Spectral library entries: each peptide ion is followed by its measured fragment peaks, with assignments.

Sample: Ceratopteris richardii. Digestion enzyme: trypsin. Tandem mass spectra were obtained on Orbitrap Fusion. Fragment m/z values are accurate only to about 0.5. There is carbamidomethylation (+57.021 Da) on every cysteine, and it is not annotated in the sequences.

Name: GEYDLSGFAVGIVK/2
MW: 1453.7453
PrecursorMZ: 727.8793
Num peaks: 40
416.27 35 y4
447.21 17 b4-H2O
515.38 20 y5
578.23 36 b5
579.19 12 b5 iso1
586.38 22 y6
632.27 12
634.72 25
635.38 20
647.21 12 b6-H2O
660.93 25
661.55 38
665.36 32 b6
701.45 12
708.11 11
709.58 26
710.40 25
715.48 14 y7-H2O
716.27 20
718.67 29 precursor-H2O^2
719.34 20
777.08 13
790.47 69 y8
791.46 20 y8 iso1
823.52 14
856.51 22
869.30 18 b8
877.47 100 y9
878.47 41 y9 iso1
940.52 14 b9
990.57 30 y10
1008.60 23
1039.50 38 b10
1040.40 17 b10 iso1
1096.54 14 b11
1105.64 12 y11
1132.63 12
1209.60 28 b12
1210.58 17 b12 iso1
1308.62 17 b13
Assignment confidence: 0.99

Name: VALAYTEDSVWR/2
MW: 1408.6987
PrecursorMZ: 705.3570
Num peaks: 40
284.09 15 b3
355.15 17 b4
361.05 26 y2
405.17 8
460.15 11 y3
473.15 7
490.21 11 a5
518.14 27 b5
547.18 17 y4
563.93 6 y9^2
601.10 12 b6-H2O
606.85 16
611.33 15 y10-H2O^2
619.18 9 b6
620.32 60 y10^2
655.83 11 y11^2
662.14 23 y5
663.23 11 y5 iso1
687.32 14
688.07 9
693.41 9
695.36 11
696.40 84 precursor-H2O^2
748.17 8 b7
791.15 41 y6
792.14 17 y6 iso1
863.20 12 b8
892.18 90 y7
893.19 44 y7 iso1
1031.24 12 b10-H2O
1032.34 9 b10-H2O iso1
1049.24 7 b10
1055.20 100 y8
1056.20 61 y8 iso1
1057.20 7
1099.35 8
1126.26 42 y9
1127.26 26 y9 iso1
1239.41 10 y10
1240.32 10
Assignment confidence: 0.99